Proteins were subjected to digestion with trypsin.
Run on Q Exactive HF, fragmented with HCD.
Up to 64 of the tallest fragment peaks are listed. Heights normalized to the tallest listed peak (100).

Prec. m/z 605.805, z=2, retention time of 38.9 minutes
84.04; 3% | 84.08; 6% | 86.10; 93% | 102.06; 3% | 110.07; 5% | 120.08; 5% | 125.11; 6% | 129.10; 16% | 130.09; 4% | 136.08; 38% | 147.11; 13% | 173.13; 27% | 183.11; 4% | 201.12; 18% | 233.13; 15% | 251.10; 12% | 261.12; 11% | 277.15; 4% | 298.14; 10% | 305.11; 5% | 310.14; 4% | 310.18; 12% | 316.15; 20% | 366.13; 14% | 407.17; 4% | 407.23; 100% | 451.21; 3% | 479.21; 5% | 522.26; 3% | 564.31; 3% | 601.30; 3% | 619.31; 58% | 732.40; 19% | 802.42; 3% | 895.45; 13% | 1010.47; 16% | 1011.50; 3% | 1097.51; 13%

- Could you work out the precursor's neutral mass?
  A neutral mass of 1209.595 Da follows from (m/z − 1.00728) × 2.

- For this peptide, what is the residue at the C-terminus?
  Lysine [K].

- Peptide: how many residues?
  10 amino acid residues.

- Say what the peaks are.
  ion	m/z
immonium K-NH3	84.08
immonium L/I	86.10
y1-H2O	129.10
y1-NH3	130.09
immonium Y	136.08
y1	147.11
a2	173.13
b2-H2O	183.11
b2	201.12
int(PY-CO)	233.13
int(PY)	261.12
int(YL)	277.15
b3-H2O	298.14
int(PDP)	310.14
y2	310.18
b3	316.15
int(SDY)	366.13
y3	407.23
b4	479.21
y4	522.26
y5-H2O	601.30
y5	619.31
y6	732.40
y7	895.45
y8	1010.47
y9	1097.51

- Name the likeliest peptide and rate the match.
  LSDYLPDPYK
Est. probability: 0.99

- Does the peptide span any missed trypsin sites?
  Missed sites: 0.

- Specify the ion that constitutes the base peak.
  m/z 407.23 corresponds to y3, i.e. the last 3 residues (PYK), charge 1+.